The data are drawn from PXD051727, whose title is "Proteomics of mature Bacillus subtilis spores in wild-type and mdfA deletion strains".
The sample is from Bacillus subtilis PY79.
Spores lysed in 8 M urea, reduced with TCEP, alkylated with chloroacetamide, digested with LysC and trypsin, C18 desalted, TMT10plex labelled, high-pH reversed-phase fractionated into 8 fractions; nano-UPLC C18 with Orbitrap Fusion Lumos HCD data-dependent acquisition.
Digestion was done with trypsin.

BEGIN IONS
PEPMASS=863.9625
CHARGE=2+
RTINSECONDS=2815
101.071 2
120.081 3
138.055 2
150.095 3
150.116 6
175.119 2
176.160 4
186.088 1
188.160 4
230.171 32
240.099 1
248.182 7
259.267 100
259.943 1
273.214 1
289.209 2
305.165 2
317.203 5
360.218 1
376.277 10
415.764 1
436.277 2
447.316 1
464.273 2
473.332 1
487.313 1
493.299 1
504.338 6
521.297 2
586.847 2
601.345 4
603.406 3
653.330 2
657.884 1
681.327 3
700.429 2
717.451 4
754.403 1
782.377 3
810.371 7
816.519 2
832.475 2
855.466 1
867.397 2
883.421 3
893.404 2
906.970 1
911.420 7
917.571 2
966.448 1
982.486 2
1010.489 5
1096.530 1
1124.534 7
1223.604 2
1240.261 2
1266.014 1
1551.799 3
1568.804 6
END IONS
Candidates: {"[TMT6plex]-SFGC[Carbamidomethyl]ETVNVQK[TMT6plex]": 0.99}
PTMs: a TMT 6/10/11-plex tag on the N-terminus, carbamidomethylation on C4 and a TMT 6/10/11-plex tag on K11; Formula: C69[13C]8H125N17[15N]2O23S; Monoisotopic mass: 1725.9126 Da; Precursor error: -1.2 ppm; Explained intensity: 42%; Backbone bonds with an ion: 10 of 10; Precursor neutral mass: 1725.910 Da; Order not fixed by the main ion series: none
Assigned peaks:
mz,ion
376.277,y1
504.338,y2
603.406,y3
717.451,y4
816.519,y5
917.571,y6
317.203,b1
464.273,b2
521.297,b3
681.327,b4
810.371,b5
911.420,b6
1010.489,b7
1124.534,b8
1223.604,b9
487.313,y2-NH3
700.429,y4-NH3
893.404,b6-H2O
289.209,a1
436.277,a2
493.299,a3
653.330,a4
782.377,a5
883.421,a6
1096.530,a8
101.071,Q immonium
120.081,F immonium
230.171,tag ion